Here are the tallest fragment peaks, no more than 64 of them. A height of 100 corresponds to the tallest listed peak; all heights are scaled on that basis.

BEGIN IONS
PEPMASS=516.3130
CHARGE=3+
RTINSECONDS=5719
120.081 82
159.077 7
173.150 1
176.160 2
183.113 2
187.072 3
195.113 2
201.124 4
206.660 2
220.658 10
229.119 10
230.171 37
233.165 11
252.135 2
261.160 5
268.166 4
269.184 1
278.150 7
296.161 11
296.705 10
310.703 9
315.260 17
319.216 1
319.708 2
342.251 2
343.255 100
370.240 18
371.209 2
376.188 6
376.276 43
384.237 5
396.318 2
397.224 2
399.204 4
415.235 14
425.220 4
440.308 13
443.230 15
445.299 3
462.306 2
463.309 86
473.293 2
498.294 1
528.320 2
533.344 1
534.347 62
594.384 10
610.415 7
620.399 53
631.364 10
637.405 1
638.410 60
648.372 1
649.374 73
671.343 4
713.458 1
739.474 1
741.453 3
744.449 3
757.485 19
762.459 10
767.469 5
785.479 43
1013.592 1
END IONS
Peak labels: y1 +K(tmt) (376.276), y2 +S (463.309), y3 +A (534.347), y4 +D (649.374), y5 +L (762.459), b1 +(tmt)-L (343.255), b2 +P (440.308), b4 +PT (638.410), b5 +F (785.479), b7 +LD (1013.592), y2-H2O (445.299), y4-H2O (631.364), y5-H2O (744.449), b4-H2O (620.399), b5-H2O (767.469), a1 (315.260), a4 (610.415), a5 (757.485), int(AS) (159.077), int(DA) (187.072), int(PP) (195.113), int(LD-CO) (201.124), int(LD) (229.119), int(FL-CO) (233.165), int(FL) (261.160), int(PPT-H2O) (278.150), int(PPT) (296.161), int(FLD) (376.188), int(PPTF) (443.230), int(PPTFLD) (671.343), imm(F) (120.081), tag ion (230.171)
Proposed peptides:
- (tmt)-LPPTFLDASK(tmt)	0.99
PTMs: a TMT 6/10/11-plex tag on the N-terminus and a TMT 6/10/11-plex tag on K10
Intensity explained: 86%
Bond coverage: 8 of 9
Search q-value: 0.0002
Neutral mass: 1545.917 Da
Residues the ladder does not order: P3-T4

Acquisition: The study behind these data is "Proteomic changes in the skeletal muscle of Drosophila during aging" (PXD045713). Organism(s): Drosophila melanogaster. The sample: run type: fraction series; strain: w1118; material: thorax (skeletal muscle), male; mixed conditions: age 1 week and 8 weeks; fraction: 8. Proteins were proteolysed with trypsin. Instrument: Orbitrap Fusion (fragmentation by HCD).